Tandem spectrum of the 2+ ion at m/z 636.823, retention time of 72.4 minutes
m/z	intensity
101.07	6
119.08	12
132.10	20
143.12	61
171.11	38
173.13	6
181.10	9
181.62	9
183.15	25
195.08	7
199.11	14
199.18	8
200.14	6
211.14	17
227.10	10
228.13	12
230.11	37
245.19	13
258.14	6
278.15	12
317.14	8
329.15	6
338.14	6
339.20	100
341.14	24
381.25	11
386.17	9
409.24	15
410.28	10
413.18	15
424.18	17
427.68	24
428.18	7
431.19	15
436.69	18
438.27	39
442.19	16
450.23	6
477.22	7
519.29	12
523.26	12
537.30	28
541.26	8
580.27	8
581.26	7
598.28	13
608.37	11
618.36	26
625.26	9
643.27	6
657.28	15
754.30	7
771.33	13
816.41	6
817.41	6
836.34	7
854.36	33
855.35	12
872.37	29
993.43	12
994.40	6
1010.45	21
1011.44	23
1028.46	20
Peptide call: TQSNPENTVGIL
Confidence: firm, 99%
Other contenders: -
Molecular formula: C53H89N15O21
Calculated mass: 1271.6357 Da
Intensity explained: 35%
Termini: one end was not made by the enzyme
Annotation: 101.07 imm. Q, 132.10 y1, 230.11 b2, 245.19 y2, 258.14 internal TVG, 317.14 b3, 341.14 internal NPE, 413.18 b4-H2O, 428.18 internal SNPE, 431.19 b4, 442.19 internal PENT, 541.26 internal PENTV, 598.28 internal PENTVG, 657.28 b6, 754.30 b7-NH3, 771.33 b7, 854.36 b8-H2O, 855.35 b8-NH3, 872.37 b8, 1010.45 b10-H2O, 1011.44 b10-NH3, 1028.46 b10

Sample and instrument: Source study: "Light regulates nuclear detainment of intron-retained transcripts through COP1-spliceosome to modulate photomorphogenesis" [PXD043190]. Origin (species): Arabidopsis thaliana. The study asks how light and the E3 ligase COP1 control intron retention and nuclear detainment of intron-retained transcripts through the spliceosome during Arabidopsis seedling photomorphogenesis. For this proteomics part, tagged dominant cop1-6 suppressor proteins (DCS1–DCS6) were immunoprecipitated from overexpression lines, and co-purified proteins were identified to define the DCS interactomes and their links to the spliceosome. Sample details: genotype: DCS2 overexpression (YFP tag); treatment: immunoprecipitation bait DCS2 (YFP tag). enzyme=trypsin. Spectra were acquired by HCD fragmentation; the instrument was Orbitrap Fusion.